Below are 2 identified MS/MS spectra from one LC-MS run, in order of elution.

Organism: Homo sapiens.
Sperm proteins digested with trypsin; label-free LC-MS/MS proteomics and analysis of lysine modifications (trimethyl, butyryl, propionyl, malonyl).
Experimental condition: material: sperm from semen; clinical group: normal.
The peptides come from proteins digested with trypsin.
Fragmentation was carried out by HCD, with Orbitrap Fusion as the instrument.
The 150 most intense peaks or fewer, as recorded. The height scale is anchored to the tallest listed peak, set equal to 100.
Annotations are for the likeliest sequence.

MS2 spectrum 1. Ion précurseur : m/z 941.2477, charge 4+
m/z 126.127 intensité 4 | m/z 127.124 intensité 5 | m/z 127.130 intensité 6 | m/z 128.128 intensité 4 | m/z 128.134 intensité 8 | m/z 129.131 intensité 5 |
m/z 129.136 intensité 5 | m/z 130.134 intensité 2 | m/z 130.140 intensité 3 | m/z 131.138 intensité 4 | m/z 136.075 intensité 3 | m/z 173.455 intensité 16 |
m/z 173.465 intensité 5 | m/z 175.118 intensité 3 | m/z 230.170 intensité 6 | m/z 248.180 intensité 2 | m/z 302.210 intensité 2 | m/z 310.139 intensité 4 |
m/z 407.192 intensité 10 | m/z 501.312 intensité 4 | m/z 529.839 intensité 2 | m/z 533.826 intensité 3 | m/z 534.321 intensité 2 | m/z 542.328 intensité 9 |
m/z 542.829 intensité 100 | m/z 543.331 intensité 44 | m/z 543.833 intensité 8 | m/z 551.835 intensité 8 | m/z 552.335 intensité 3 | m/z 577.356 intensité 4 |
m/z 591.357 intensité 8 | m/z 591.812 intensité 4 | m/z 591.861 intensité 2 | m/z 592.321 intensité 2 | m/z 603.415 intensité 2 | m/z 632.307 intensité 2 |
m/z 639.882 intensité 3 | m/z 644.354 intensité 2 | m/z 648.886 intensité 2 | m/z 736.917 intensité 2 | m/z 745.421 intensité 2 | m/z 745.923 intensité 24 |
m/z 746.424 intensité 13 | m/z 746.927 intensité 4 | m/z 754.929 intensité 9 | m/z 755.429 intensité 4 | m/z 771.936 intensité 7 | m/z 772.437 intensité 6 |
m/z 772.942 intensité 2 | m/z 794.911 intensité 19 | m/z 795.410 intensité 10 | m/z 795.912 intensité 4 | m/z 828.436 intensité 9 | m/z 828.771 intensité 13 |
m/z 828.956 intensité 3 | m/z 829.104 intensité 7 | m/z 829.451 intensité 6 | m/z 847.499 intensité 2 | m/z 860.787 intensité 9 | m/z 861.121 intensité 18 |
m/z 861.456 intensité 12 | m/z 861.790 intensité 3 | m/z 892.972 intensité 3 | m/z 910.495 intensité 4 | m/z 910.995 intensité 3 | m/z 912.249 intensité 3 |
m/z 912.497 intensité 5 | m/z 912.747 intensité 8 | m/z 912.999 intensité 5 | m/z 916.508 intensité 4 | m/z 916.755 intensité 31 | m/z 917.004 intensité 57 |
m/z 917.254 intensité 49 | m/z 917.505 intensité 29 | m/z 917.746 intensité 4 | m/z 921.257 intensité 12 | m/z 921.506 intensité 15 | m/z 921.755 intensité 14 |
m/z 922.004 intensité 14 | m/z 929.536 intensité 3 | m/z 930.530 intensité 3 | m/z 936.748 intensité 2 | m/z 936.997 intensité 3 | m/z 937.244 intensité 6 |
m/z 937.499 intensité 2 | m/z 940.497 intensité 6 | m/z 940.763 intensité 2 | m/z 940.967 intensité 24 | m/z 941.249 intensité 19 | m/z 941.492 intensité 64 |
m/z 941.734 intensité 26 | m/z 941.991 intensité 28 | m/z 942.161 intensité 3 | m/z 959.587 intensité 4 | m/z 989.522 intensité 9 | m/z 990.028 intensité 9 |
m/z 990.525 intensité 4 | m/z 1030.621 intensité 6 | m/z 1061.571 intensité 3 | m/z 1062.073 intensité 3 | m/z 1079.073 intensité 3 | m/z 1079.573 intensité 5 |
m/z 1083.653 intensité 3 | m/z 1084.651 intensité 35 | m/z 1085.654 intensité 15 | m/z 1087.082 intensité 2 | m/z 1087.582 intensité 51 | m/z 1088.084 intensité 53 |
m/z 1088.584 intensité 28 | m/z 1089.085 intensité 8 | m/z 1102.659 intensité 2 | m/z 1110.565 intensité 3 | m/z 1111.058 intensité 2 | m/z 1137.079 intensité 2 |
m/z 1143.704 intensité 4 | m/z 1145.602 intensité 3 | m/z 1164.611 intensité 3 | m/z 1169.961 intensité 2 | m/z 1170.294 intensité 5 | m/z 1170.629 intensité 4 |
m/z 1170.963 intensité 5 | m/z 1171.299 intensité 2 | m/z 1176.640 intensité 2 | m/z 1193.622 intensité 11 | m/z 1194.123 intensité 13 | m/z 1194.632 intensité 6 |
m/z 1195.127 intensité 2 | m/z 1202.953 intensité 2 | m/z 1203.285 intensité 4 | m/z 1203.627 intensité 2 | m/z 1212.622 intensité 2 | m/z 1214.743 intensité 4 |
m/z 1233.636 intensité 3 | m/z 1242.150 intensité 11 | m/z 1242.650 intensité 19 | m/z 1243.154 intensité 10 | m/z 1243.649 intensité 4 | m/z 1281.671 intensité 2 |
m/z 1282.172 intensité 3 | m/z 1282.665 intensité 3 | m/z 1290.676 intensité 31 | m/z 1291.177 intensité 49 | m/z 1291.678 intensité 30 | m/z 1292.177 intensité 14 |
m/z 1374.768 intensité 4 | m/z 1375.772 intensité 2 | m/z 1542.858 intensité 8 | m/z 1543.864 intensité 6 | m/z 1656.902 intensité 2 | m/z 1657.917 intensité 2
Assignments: 175.118 = y1+, 603.415 = y3+, 302.210 = y3++, 959.587 = y6+, 1030.621 = y7+, 1143.704 = y8+, 1214.743 = y9+, 1374.768 = y10+, 1542.858 = y12+, 771.936 = y12++, 1656.902 = y13+, 828.956 = y13++, 910.495 = y14++, 989.522 = y16++, 1087.582 = y18++, 1193.622 = y20++, 1242.150 = y21++, 828.436 = y21+++, 1290.676 = y22++, 860.787 = y22+++, 644.354 = b4+, 501.312 = b5++, 591.812 = b6++, 794.911 = b10++, 892.972 = b12++, 1110.565 = b16++, 1079.073 = y18-NH3++, 1233.636 = y21-NH3++, 1281.671 = y22-H2O++, 1084.651 = b6-H3PO4+, 1164.611 = b6-H2O+, 542.829 = b6-H3PO4++, 591.357 = b7-H3PO4++, 639.882 = b8-H3PO4++, 745.923 = b10-H3PO4++, 1061.571 = b16-H3PO4++, 916.755 = precursor-H3PO4++++, 936.748 = precursor-H2O++++, 936.997 = precursor-NH3++++, 941.249 = precursor++++, 310.139 = internal PPD, 407.192 = internal PPPD, 632.307 = internal PVGTYN, 136.075 = imm(Y), 230.170 = cleaved tag, 126.127 = reporter, 127.124 = reporter, 127.130 = reporter, 128.128 = reporter, 128.134 = reporter, 129.131 = reporter, 129.136 = reporter, 130.134 = reporter, 130.140 = reporter, 131.138 = reporter, 543.331 = b6-H3PO4++ 13C, 543.833 = b6-H3PO4++ 13C2, 591.861 = b7-H3PO4++ 13C, 746.424 = b10-H3PO4++ 13C, 746.927 = b10-H3PO4++ 13C2, 772.437 = y12++ 13C, 772.942 = y12++ 13C2, 795.410 = b10++ 13C, 795.912 = b10++ 13C2, 828.771 = y21+++ 13C, 829.104 = y21+++ 13C2, 829.451 = y13++ 13C, 861.121 = y22+++ 13C, 861.456 = y22+++ 13C2, 861.790 = y22+++ 13C3, 910.995 = y14++ 13C, 917.004 = precursor-H3PO4++++ 13C, 917.254 = precursor-H3PO4++++ 13C2, 917.505 = precursor-H3PO4++++ 13C3, 937.244 = precursor-NH3++++ 13C, 937.499 = precursor-NH3++++ 13C2, 941.492 = precursor++++ 13C, 941.734 = precursor++++ 13C2, 941.991 = precursor++++ 13C3, 990.028 = y16++ 13C, 990.525 = y16++ 13C2, 1062.073 = b16-H3PO4++ 13C, 1079.573 = y18-NH3++ 13C, 1085.654 = b6-H3PO4+ 13C, 1088.084 = y18++ 13C, 1088.584 = y18++ 13C2, 1089.085 = y18++ 13C3, 1111.058 = b16++ 13C, 1194.123 = y20++ 13C, 1194.632 = y20++ 13C2, 1195.127 = y20++ 13C3, 1242.650 = y21++ 13C, 1243.154 = y21++ 13C2, 1243.649 = y21++ 13C3, 1282.172 = y22-H2O++ 13C, 1282.665 = y22-H2O++ 13C2, 1291.177 = y22++ 13C, 1291.678 = y22++ 13C2, 1292.177 = y22++ 13C3, 1375.772 = y10+ 13C, 1543.864 = y12+ 13C, 1657.917 = y13+ 13C
Best hit: [+229.1629]-TQGQK[+229.1629]T[+79.9663]PPPDPVGTYNPAC[+57.0215]ALALNEAK[+229.1629]R (99%)
Mods: a TMT 6/10/11-plex tag on the N-terminus, a TMT 6/10/11-plex tag on K5, phosphorylation on T6, carbamidomethylation on C19 and a TMT 6/10/11-plex tag on K27; Stretches of unproven order: T1-Q4, P9-D10, P11-V12, G13-T14, P17-A18, L23-E25, A26-K27

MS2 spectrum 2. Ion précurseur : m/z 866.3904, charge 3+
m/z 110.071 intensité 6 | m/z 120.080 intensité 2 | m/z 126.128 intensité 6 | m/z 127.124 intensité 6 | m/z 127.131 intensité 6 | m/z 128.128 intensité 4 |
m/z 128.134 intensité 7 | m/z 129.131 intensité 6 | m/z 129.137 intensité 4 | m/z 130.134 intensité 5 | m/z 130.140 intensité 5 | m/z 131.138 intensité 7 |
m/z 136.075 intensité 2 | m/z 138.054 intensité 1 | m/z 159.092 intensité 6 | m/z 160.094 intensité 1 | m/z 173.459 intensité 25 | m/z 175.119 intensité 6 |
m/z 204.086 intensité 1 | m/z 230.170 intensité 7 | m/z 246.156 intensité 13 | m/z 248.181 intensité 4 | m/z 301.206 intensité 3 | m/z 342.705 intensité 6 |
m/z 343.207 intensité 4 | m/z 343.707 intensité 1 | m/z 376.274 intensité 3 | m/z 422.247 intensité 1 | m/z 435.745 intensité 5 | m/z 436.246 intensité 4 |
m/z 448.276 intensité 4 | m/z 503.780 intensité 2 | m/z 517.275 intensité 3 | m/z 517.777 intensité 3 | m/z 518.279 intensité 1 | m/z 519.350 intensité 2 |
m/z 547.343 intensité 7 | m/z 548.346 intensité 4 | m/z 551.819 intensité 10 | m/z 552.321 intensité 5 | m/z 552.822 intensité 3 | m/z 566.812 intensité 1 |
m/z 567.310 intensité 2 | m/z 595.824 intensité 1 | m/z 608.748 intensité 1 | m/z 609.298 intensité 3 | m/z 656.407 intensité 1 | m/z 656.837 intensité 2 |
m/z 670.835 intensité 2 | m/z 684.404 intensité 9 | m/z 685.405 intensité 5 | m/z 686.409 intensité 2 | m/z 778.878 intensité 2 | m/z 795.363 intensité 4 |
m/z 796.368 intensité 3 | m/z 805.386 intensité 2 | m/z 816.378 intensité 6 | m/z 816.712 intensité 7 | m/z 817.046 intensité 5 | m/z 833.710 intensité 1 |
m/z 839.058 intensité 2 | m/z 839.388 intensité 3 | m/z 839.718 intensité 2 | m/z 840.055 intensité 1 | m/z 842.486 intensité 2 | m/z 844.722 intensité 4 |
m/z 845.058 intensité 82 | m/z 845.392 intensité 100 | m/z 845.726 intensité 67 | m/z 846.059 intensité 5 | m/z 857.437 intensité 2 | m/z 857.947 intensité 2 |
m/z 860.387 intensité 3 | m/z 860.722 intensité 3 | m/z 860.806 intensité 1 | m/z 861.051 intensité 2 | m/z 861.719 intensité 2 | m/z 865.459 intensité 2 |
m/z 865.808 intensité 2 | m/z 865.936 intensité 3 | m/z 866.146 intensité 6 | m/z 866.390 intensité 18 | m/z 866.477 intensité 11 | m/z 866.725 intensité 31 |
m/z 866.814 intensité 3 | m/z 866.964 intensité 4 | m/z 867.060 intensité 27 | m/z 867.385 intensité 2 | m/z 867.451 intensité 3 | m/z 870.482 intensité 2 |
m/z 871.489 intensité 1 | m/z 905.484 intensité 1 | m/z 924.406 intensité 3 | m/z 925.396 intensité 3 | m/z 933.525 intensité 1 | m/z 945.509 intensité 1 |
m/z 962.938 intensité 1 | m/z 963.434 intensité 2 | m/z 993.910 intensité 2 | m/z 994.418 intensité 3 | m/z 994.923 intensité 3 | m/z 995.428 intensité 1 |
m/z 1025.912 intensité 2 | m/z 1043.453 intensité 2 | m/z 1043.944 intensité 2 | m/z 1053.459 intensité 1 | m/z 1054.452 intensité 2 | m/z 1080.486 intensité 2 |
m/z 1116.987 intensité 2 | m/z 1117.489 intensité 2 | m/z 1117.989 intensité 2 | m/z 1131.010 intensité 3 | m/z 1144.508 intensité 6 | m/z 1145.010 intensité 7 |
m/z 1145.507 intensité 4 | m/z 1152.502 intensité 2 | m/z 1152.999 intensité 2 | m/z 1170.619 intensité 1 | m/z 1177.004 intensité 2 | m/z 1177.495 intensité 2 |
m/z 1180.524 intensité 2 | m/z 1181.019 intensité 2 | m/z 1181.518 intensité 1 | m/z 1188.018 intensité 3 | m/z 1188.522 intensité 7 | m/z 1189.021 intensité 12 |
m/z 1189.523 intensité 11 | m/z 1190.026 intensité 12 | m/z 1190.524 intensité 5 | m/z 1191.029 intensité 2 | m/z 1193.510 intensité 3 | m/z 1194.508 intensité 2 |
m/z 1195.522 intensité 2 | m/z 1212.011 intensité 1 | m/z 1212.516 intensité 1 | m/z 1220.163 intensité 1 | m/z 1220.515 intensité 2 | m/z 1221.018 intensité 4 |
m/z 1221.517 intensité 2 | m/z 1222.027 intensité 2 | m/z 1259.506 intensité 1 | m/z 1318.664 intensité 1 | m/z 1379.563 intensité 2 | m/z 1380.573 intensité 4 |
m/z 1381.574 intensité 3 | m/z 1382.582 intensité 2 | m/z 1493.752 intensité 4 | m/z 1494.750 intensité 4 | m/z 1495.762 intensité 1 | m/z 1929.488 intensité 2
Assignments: 175.119 = y1+, 246.156 = y2+, 609.298 = y5+, 795.363 = y7+, 924.406 = y8+, 1025.912 = y17++, 301.206 = b1+, 448.276 = b2+, 547.343 = b3+, 684.404 = b4+, 342.705 = b4++, 870.482 = b5+, 435.745 = b5++, 517.275 = b6++, 566.812 = b7++, 993.910 = y17-CH4SO++, 519.350 = a3+, 656.407 = a4+, 842.486 = a5+, 845.058 = precursor-CH4SO+++, 860.387 = precursor-H2O+++, 866.390 = precursor+++, 110.071 = imm(H), 120.080 = imm(F), 136.075 = imm(Y), 159.092 = imm(W), 230.170 = cleaved tag, 126.128 = reporter, 127.124 = reporter, 127.131 = reporter, 128.128 = reporter, 128.134 = reporter, 129.131 = reporter, 129.137 = reporter, 130.134 = reporter, 130.140 = reporter, 131.138 = reporter, 160.094 = imm(W) 13C, 343.207 = b4++ 13C, 343.707 = b4++ 13C2, 436.246 = b5++ 13C, 517.777 = b6++ 13C, 518.279 = b6++ 13C2, 548.346 = b3+ 13C, 567.310 = b7++ 13C, 685.405 = b4+ 13C, 686.409 = b4+ 13C2, 796.368 = y7+ 13C, 845.392 = precursor-CH4SO+++ 13C, 845.726 = precursor-CH4SO+++ 13C2, 846.059 = precursor-CH4SO+++ 13C3, 860.722 = precursor-H2O+++ 13C, 861.051 = precursor-H2O+++ 13C2, 866.725 = precursor+++ 13C, 867.060 = precursor+++ 13C2, 871.489 = b5+ 13C, 994.418 = y17-CH4SO++ 13C, 994.923 = y17-CH4SO++ 13C2, 995.428 = y17-CH4SO++ 13C3
Best hit: [+229.1629]-AFVHWYVGEGM[+15.9949]EEGEFSEAR + a sodium ion in place of a proton (+21.982 Da) (site open) (90%)